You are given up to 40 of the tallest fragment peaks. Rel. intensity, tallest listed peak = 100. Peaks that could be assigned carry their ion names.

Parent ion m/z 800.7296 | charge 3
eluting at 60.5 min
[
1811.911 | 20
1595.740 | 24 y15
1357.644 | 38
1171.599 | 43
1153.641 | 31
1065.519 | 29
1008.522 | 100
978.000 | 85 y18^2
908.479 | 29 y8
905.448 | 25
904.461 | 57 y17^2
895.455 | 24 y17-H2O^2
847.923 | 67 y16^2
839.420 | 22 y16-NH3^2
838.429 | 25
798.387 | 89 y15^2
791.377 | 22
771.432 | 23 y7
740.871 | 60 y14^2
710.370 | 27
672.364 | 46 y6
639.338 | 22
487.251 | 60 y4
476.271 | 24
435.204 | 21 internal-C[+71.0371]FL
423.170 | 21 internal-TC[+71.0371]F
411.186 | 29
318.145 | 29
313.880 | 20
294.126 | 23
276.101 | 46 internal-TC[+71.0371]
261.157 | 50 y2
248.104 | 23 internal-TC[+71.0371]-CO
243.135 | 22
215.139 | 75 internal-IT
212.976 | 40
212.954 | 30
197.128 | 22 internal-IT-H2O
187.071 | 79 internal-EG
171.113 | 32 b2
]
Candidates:
1. GITC[+71.0371]FLVDGDTEGLHVGKPENK: probable, 90%
Mods: propionamide on C4
Calculated mass: 2399.1791 Da
Matched intensity: 62%
Cleavages seen: 11 of 21
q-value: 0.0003
Organism: Bos taurus
Measured neutral mass: 2399.167 Da
Residues whose order the peaks leave open: G1-I2, T3-C4, G9-L14, G17-K18, P19-E20, N21-K22
Probably co-isolated: ELGEYGLQAYTEVK (2+, m/z 800.40): 243.135 (b2) | 476.271 (y4) | 639.338 (y5) | 710.370 (y6) | 838.429 (y7) | 1171.599 (y10)

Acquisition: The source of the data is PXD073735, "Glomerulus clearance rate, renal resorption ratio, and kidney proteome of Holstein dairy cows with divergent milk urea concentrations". The origin of the sample is Bos taurus. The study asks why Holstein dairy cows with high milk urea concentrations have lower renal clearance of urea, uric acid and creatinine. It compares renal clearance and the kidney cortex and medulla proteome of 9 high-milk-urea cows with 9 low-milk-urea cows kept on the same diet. Sample conditions: strain: German Holstein; material: kidney cortex and medulla; medium: total mixed ration, 15% crude protein. Proteolysis was carried out with trypsin. The instrument used was Q Exactive HF.